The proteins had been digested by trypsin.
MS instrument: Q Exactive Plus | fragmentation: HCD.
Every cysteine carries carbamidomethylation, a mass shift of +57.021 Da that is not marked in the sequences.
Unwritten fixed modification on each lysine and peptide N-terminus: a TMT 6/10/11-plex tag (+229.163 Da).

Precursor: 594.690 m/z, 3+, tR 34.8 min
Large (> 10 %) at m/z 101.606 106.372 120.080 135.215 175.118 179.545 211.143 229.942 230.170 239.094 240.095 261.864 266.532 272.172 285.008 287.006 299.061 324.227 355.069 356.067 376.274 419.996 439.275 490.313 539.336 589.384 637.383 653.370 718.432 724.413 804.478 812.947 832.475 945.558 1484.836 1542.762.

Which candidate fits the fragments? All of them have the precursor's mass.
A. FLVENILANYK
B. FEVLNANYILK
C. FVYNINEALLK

Answer: A

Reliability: 99%
Explained peaks: 832.48: b5+; 376.27: y1+; 230.17: intact tag; 724.41: y4+; 718.43: b4+; 490.31: b2+; 945.56: b6+; 539.34: y2+; 804.48: a5+; 589.38: b3+; 653.37: y3+; 120.08: immonium F